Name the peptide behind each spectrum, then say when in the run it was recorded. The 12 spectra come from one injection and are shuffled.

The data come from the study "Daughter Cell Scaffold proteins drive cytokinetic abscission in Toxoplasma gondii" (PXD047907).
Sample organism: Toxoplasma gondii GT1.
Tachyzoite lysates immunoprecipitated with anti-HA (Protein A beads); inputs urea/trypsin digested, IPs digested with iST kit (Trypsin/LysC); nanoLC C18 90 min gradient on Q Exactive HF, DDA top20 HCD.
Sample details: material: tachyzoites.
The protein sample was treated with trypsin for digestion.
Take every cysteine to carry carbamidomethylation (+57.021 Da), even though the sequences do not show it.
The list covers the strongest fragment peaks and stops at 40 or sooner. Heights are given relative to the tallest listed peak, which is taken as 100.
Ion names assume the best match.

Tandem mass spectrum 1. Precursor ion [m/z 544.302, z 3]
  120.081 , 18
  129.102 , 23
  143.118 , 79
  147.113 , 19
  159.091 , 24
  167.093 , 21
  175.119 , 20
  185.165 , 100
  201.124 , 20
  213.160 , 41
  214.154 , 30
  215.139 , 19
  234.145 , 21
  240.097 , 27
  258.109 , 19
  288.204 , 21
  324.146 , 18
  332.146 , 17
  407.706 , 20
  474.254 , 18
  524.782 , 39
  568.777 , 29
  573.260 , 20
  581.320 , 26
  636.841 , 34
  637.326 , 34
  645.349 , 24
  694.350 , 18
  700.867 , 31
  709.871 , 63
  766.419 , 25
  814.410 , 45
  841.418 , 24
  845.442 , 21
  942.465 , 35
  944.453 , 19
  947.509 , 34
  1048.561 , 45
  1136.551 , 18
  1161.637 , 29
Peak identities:
147.113: y1 +K
234.145: y2 +S
947.509: y8
474.254: y8^2
1048.561: y9 +T
524.782: y9^2
1161.637: y10 +L
581.320: y10^2
645.349: y11^2 +Q
709.871: y12^2 +E
766.419: y13^2 +L
213.160: b2 +VL
129.102: y1-H2O
636.841: y11-NH3^2
700.867: y12-H2O^2
185.165: a2
215.139: int LT
240.097: int EQ-H2O
258.109: int EQ
120.081: Imm-F
Candidates:
1. VLEQLTGQRPQFSK (99%)
Retention time: 29.7 min

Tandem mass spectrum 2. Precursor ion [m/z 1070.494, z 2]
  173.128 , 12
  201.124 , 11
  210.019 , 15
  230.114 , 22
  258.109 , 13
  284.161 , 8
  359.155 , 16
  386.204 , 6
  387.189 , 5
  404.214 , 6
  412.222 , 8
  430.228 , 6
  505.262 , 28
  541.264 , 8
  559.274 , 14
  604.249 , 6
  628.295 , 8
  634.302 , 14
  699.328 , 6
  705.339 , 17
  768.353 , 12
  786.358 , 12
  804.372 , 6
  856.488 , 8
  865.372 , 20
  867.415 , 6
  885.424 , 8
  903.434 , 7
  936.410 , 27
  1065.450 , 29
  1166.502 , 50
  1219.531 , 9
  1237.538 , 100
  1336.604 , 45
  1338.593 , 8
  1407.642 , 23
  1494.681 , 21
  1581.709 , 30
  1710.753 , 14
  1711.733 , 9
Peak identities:
404.214: y3 +QEK
505.262: y4 +T
634.302: y5 +E
705.339: y6 +A
865.372: y7 +C
936.410: y8 +A
1065.450: y9 +E
1166.502: y10 +T
1237.538: y11 +A
1336.604: y12 +V
1407.642: y13 +A
1494.681: y14 +S
1581.709: y15 +S
1710.753: y16 +E
201.124: b2 +SL
430.228: b4 +TQ
559.274: b5 +E
804.372: b8 +SSA
903.434: b9 +V
386.204: y3-H2O
387.189: y3-NH3
1219.531: y11-H2O
284.161: b3-H2O
412.222: b4-H2O
541.264: b5-H2O
628.295: b6-H2O
786.358: b8-H2O
885.424: b9-H2O
173.128: a2
230.114: int TQ
258.109: int QE
359.155: int TQE
Candidates:
1. SLTQESSAVATEACAETQEK (99%)
Retention time: 31.6 min

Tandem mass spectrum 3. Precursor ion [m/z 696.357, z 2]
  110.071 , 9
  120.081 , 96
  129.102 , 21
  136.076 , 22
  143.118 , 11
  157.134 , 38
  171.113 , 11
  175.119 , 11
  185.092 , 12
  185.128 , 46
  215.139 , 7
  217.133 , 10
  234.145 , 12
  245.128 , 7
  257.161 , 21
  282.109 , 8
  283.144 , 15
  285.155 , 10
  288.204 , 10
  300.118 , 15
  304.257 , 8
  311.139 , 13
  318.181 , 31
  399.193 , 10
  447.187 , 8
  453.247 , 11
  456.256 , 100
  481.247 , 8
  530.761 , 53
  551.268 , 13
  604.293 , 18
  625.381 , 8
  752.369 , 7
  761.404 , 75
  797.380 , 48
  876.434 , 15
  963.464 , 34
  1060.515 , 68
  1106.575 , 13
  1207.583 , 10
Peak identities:
234.145: y2 +SK
551.268: y5 +STE
761.404: y7 +PL
876.434: y8 +D
963.464: y9 +S
1060.515: y10 +P
530.761: y10^2
1207.583: y11 +F
604.293: y11^2
185.128: b2 +AI
129.102: y1-H2O
157.134: a2
185.092: int PS
217.133: int FP-CO
245.128: int FP
282.109: int PSD-H2O
300.118: int PSD
447.187: int FPSD
120.081: Imm-F
Candidates:
1. AIFPSDPLSTESK (99%)
Retention time: 38.6 min

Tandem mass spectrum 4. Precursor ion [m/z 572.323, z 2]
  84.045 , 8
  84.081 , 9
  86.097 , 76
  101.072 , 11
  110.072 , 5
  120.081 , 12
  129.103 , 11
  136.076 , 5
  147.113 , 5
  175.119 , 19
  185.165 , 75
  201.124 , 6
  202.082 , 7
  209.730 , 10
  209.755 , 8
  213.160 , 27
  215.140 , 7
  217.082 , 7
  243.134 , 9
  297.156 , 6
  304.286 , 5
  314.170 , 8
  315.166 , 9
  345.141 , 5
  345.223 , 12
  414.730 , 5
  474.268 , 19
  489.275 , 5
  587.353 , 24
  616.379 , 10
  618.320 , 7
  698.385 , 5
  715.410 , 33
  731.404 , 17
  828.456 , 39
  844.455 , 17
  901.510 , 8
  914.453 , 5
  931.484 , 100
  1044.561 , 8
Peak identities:
175.119: y1 +R
345.223: y3 +AV
474.268: y4 +E
587.353: y5 +L
715.410: y6 +Q
844.455: y7 +E
931.484: y8 +S
1044.561: y9 +L
213.160: b2 +VL
698.385: y6-NH3
914.453: y8-NH3
185.165: a2
201.124: int LS
215.140: int LE-CO
217.082: int SE
243.134: int LE
314.170: int LEA
345.141: int SEQ
84.045: Imm-E-H2O
86.097: Imm-L/I
101.072: Imm-Q
Candidates:
1. VLSEQLEAVR (99%)
Retention time: 29.8 min

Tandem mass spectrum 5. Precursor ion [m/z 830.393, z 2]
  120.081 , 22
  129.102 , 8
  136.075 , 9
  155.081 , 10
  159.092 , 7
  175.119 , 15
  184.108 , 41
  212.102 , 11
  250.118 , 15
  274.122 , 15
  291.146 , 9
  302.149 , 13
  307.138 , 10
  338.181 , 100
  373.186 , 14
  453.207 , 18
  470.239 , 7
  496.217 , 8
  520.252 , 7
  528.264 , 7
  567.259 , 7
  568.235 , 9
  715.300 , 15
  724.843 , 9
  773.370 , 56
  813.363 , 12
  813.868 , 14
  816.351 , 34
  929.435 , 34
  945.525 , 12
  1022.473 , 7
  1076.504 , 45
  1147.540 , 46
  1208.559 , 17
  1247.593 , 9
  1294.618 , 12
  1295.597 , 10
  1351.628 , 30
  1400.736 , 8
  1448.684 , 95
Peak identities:
175.119: y1 +R
338.181: y2 +Y
453.207: y3 +D
568.235: y4 +D
715.300: y5 +F
816.351: y6 +T
929.435: y7 +L
1076.504: y8 +F
1147.540: y9 +A
1294.618: y10 +F
1351.628: y11 +G
1448.684: y12 +P
724.843: y12^2
773.370: y13^2 +P
212.102: b2 +NP
291.146: b3-H2O
496.217: b5-NH3
567.259: b6-NH3
184.108: a2
155.081: int PG
302.149: int PGF
373.186: int PGFA
470.239: int PPGFA
520.252: int PGFAF
120.081: Imm-F
136.075: Imm-Y
Candidates:
1. NPPGFAFLTFDDYR (99%)
Retention time: 51.7 min

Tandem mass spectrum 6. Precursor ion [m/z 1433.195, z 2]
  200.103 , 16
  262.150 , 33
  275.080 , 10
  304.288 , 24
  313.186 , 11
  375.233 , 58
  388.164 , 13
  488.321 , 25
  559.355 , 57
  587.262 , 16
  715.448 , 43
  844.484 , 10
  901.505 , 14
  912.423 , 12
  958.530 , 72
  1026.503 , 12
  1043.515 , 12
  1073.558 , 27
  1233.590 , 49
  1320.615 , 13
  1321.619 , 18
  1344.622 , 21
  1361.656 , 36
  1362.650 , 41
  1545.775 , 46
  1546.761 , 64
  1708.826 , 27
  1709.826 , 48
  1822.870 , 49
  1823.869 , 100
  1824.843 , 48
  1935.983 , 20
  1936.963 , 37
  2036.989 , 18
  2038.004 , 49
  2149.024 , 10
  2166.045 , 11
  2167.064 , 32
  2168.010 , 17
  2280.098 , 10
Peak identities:
262.150: y2 +SR
375.233: y3 +L
488.321: y4 +I
559.355: y5 +A
715.448: y7 +GV
844.484: y8 +E
901.505: y9 +G
958.530: y10 +G
1073.558: y11 +D
1233.590: y12 +C
1361.656: y13 +Q
1545.775: y15 +LA
1708.826: y16 +Y
1822.870: y17 +N
1935.983: y18 +L
2036.989: y19 +T
2166.045: y20 +E
200.103: b2 +AQ
313.186: b3 +L
587.262: b5 +NC
1043.515: b9
1320.615: b11 +NY
1344.622: y13-NH3
2149.024: y20-NH3
912.423: b8-H2O
1026.503: b9-NH3
275.080: int NC
388.164: int LNC
1321.619: b11+i
1362.650: y13+i
1709.826: y16+i
1823.869: y17+i
Candidates:
1. AQLNCLETLNYLAQCDGGEGVAILSR (99%)
Retention time: 53.7 min

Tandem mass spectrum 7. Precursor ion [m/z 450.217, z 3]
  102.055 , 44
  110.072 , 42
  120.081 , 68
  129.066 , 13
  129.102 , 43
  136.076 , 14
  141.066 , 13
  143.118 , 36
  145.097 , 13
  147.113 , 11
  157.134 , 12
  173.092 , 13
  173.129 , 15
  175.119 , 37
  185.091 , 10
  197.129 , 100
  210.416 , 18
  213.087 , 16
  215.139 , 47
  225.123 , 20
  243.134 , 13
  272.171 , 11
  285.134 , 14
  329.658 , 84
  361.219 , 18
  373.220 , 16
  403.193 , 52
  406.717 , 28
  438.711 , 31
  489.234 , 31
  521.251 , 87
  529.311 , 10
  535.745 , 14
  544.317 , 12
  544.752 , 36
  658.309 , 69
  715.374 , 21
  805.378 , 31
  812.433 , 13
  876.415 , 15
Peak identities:
175.119: y1 +R
361.219: y3 +SV
521.251: y4 +C
658.309: y5 +H
329.658: y5^2
805.378: y6 +F
403.193: y6^2
876.415: y7 +A
438.711: y7^2
489.234: y8^2 +T
243.134: b2 +EL
544.752: y9-H2O^2
225.123: b2-H2O
102.055: a1
215.139: a2
145.097: int TA-CO
173.092: int TA
285.134: int FH
110.072: Imm-H
120.081: Imm-F
Candidates:
1. ELETAFHCSVR (99%)
Retention time: 25.0 min

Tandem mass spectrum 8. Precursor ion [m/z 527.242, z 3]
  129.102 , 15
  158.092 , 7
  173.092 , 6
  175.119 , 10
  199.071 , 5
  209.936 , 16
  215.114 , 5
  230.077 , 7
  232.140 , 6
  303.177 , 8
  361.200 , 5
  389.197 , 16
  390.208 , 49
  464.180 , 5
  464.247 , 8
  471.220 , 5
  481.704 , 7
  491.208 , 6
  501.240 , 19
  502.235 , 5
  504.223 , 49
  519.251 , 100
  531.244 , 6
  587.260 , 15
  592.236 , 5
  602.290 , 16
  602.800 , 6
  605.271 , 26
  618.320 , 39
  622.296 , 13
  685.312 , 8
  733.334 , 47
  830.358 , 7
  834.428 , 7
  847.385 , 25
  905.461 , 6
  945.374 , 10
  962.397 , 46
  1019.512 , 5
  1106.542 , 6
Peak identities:
175.119: y1 +R
232.140: y2 +G
303.177: y3 +A
390.208: y4 +S
519.251: y5 +E
618.320: y6 +V
389.197: b3 +RTM
504.223: b4 +D
605.271: b5 +T
733.334: b6 +Q
962.397: b8 +ND
481.704: b8^2
158.092: y1-NH3
215.114: y2-NH3
501.240: y5-H2O
587.260: b5-H2O
945.374: b8-NH3
361.200: a3
230.077: int ND
Candidates:
1. RTMDTQNDVESAGR (99%)
Retention time: 16.7 min

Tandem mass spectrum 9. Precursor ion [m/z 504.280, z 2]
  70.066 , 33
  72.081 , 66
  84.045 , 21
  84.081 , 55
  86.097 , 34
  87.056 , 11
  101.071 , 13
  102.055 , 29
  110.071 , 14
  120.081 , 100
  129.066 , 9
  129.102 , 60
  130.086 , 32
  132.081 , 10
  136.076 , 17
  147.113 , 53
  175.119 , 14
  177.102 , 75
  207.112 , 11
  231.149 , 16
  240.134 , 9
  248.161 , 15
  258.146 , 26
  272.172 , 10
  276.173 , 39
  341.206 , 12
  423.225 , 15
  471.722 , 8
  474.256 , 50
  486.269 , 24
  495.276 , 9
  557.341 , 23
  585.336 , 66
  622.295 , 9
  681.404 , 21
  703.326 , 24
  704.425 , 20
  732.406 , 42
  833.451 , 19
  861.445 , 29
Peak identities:
147.113: y1 +K
423.225: y3 +FE
486.269: b4
585.336: b5 +V
732.406: b6 +F
861.445: b7 +E
129.102: y1-H2O
130.086: y1-NH3
258.146: y2-H2O
557.341: a5
833.451: a7
495.276: precursor-H2O^2
72.081: Imm-V
84.045: Imm-E-H2O
84.081: Imm-K-NH3
86.097: Imm-L/I
102.055: Imm-E
120.081: Imm-F
Candidates:
1. RSELVFEK (95%)
Retention time: 21.3 min

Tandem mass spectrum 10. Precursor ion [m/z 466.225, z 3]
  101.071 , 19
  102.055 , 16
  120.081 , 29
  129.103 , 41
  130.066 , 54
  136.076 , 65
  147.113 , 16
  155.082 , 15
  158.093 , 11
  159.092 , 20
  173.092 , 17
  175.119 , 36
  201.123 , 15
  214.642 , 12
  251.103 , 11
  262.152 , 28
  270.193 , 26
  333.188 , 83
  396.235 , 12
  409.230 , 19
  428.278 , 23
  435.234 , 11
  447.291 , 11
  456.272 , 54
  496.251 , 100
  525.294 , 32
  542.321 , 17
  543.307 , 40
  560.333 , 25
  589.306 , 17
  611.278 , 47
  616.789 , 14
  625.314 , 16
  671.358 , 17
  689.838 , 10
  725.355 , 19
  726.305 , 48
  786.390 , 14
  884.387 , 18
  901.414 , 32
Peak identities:
175.119: y1 +R
262.152: y2 +S
333.188: y3 +A
496.251: y4 +Y
611.278: y5 +D
726.305: y6 +D
270.193: b2 +RL
456.272: b3 +W
543.307: b4 +S
671.358: b5 +Q
786.390: b6 +D
901.414: b7 +D
158.093: y1-NH3
525.294: b4-H2O
884.387: b7-NH3
428.278: a3
101.071: Imm-Q
136.076: Imm-Y
159.092: Imm-W
Candidates:
1. RLWSQDDYASR (99%)
Retention time: 24.7 min

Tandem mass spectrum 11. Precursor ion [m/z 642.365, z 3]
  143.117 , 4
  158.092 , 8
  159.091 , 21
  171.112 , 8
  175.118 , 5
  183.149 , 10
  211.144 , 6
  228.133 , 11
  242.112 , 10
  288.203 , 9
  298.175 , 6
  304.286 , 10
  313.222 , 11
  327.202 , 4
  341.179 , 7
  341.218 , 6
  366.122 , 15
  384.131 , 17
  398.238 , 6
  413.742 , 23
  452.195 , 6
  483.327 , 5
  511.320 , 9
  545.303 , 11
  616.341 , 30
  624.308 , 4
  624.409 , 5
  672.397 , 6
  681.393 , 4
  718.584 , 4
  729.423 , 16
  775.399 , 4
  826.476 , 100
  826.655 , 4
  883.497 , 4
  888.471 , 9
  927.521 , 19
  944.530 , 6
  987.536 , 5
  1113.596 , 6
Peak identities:
175.118: y1 +R
288.203: y2 +L
545.303: y4 +QE
616.341: y5 +A
729.423: y6 +L
826.476: y7 +P
413.742: y7^2
927.521: y8 +T
1113.596: y9 +W
171.112: b2 +LG
228.133: b3 +G
341.218: b4 +I
511.320: b6 +VA
624.409: b7 +L
158.092: y1-NH3
143.117: a2
313.222: a4
483.327: a6
183.149: int PL-CO
211.144: int PL
327.202: int GGIV
159.091: Imm-W
Candidates:
1. LGGIVALSTWTPLAQELR (99%)
Retention time: 54.5 min

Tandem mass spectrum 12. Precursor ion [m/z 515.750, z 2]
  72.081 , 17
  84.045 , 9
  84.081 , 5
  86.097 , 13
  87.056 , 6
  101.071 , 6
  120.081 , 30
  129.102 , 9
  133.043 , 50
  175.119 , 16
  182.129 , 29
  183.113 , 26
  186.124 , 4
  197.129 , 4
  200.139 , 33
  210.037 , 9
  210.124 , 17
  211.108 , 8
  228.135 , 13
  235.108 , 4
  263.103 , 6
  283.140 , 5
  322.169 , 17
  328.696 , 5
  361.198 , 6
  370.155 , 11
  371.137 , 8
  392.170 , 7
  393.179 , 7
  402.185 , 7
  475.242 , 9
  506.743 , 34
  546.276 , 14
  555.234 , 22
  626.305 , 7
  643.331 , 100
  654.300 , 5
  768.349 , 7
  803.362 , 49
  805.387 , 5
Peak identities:
175.119: y1 +R
361.198: y2 +W
475.242: y3 +N
546.276: y4 +A
643.331: y5 +P
322.169: y5^2
803.362: y6 +C
402.185: y6^2
228.135: b2 +QV
626.305: y5-NH3
210.124: b2-H2O
211.108: b2-NH3
370.155: b3-H2O
371.137: b3-NH3
101.071: a1
200.139: a2
506.743: precursor-H2O^2
283.140: int PAN
72.081: Imm-V
84.045: Imm-Q-NH3
87.056: Imm-N
133.043: Imm-C(cam)
Candidates:
1. QVCPANWR (99%)
Retention time: 24.0 min